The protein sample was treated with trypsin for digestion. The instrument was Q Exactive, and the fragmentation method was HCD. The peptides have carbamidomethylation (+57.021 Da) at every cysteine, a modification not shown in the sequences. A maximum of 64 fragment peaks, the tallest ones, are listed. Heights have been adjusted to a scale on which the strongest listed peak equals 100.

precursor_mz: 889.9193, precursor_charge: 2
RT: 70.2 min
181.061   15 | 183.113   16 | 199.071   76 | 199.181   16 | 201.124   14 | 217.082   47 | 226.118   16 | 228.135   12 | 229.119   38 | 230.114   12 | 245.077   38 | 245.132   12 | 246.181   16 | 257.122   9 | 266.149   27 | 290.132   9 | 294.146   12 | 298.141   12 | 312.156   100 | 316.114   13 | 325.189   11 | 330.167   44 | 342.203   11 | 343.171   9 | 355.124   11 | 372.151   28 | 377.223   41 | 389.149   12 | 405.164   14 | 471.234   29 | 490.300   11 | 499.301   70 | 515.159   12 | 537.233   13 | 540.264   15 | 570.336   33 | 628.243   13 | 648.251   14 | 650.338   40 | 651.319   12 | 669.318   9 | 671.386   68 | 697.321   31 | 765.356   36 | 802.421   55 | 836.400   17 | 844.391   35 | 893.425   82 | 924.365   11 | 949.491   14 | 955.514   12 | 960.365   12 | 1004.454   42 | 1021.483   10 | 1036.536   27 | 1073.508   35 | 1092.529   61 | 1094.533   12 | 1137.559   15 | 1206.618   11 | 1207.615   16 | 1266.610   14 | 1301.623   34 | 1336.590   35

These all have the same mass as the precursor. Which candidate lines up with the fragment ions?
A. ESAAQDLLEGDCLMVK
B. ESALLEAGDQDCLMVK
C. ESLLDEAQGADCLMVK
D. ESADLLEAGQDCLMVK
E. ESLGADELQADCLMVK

C
Match counts for b and y ions: 6 for A, 7 for B, 10 for C, 8 for D and 8 for E.

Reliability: near certain, 99%
Explained peaks: {"183.113": "int. SL-H2O", "199.071": "b2-H2O", "201.124": "int. SL", "217.082": "b2", "229.119": "int. LD", "245.077": "int. DE", "245.132": "int. LM", "246.181": "y2", "312.156": "b3-H2O", "316.114": "int. DEA", "330.167": "b3", "342.203": "int. LLD", "372.151": "int. QGAD", "377.223": "y3", "389.149": "int. DCL", "405.164": "int. CLM", "540.264": "b5-H2O", "650.338": "y5", "836.400": "y7", "893.425": "y8", "1004.454": "y9-NH3", "1021.483": "y9", "1092.529": "y10", "1336.590": "y12"}